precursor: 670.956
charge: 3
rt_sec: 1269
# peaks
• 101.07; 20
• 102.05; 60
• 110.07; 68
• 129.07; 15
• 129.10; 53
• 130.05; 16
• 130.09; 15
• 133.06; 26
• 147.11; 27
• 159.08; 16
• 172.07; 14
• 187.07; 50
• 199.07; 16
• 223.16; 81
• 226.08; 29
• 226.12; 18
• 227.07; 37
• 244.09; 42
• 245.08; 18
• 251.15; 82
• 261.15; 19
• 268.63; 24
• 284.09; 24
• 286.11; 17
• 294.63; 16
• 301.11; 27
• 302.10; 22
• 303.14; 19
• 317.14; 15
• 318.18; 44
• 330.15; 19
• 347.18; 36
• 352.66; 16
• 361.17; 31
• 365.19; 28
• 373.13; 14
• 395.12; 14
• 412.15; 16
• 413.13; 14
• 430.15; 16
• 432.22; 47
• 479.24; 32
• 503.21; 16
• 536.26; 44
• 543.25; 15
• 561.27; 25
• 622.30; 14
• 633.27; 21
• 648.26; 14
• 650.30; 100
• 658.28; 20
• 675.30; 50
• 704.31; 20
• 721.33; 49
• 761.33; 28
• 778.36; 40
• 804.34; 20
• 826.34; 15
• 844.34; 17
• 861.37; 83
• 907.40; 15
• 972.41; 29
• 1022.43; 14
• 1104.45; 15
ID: HINNGNAGEDQGENENGNK, very strong, 99%
Modifications: none
Monoisotopic mass: 2009.8423 Da
Matched intensity: 88%
Bond coverage: 17 of 18
Observed mass: 2009.846 Da
Residues the ladder does not order: H1-I2
What each peak is: [(101.07, "Imm-Q"), (102.05, "Imm-E"), (110.07, "Imm-H"), (129.07, "int AG"), (129.10, "y1-H2O"), (130.09, "y1-NH3"), (147.11, "y1"), (159.08, "int GE-CO"), (172.07, "int NG"), (187.07, "int GE"), (223.16, "a2"), (227.07, "int ED-H2O"), (244.09, "int DQ"), (245.08, "int ED"), (251.15, "b2"), (261.15, "y2"), (268.63, "b5²⁺"), (284.09, "int GED-H2O"), (286.11, "int NNG"), (301.11, "int DQG"), (302.10, "int GED"), (317.14, "b6-NH3²⁺"), (318.18, "y3"), (347.18, "b3-H2O"), (352.66, "b7-NH3²⁺"), (361.17, "b7²⁺"), (365.19, "b3"), (373.13, "int EDQ"), (430.15, "int GEDQ"), (432.22, "y4"), (479.24, "b4"), (503.21, "b10-NH3²⁺"), (536.26, "b5"), (543.25, "y5-H2O"), (561.27, "y5"), (622.30, "a6"), (633.27, "b6-NH3"), (650.30, "b6"), (658.28, "y6-NH3"), (675.30, "y6"), (704.31, "b7-NH3"), (721.33, "b7"), (761.33, "b8-NH3"), (778.36, "b8"), (804.34, "y7"), (844.34, "y8-NH3"), (861.37, "y8"), (907.40, "b9"), (972.41, "y9-NH3"), (1022.43, "b10"), (1104.45, "y10")]

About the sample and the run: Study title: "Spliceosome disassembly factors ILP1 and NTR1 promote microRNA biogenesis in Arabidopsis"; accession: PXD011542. The sample material stems from Arabidopsis thaliana. Protease for the digest: trypsin. Run on LTQ Orbitrap Elite, fragmented with HCD.